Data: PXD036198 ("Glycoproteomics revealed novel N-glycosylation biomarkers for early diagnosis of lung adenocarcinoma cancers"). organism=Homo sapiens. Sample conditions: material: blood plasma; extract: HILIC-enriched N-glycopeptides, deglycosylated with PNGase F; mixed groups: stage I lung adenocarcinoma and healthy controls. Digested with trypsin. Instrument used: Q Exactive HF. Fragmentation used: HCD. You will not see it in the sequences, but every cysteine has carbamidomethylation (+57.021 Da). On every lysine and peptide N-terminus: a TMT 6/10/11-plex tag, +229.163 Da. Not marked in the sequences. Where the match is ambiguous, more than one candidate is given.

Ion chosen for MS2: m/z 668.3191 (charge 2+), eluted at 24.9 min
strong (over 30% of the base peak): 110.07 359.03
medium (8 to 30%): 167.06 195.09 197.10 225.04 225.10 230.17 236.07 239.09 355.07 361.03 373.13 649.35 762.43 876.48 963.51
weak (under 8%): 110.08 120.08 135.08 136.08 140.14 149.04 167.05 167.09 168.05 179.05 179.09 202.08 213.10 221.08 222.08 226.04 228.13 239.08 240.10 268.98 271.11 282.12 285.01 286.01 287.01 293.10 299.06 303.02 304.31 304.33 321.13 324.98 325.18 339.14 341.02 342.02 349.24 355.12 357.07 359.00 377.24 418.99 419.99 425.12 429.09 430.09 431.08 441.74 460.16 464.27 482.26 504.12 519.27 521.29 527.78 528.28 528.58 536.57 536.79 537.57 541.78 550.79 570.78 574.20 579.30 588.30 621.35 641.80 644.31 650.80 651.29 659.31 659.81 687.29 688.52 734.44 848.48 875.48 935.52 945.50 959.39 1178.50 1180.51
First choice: FSGQLNSHGC [almost certain, 99%]
Modifications: only the fixed ones | Elemental formula: C53[13C]4H87N16[15N]O18S | Intensity explained: 51% | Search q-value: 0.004 | Protein's organism: Homo sapiens
Marked peaks:
y1 179.05
y2 236.07
y3 373.13
y4 460.16
y5 574.20
y6 687.29
y9 959.39
b1 377.24
b2 464.27
b3 521.29
b4 649.35
b5 762.43
b6 876.48
b7 963.51
b8 2+ 550.79
b9 2+ 579.30
y3-H2O 355.12
b7-H2O 945.50
b8-H2O 2+ 541.78
b9-NH3 2+ 570.78
a1 349.24
a4 621.35
a5 734.44
a6 848.48
a7 935.52
parent-H2O 2+ 659.31
parent-NH3 2+ 659.81
int. HG-CO 167.09
int. HG 195.09
int. SH-CO 197.10
int. NS 202.08
int. SH 225.10
int. LN 228.13
int. SHG 282.12
int. NSH-H2O 321.13
int. NSH 339.14
imm(H) 110.07
imm(F) 120.08
tag ion 230.17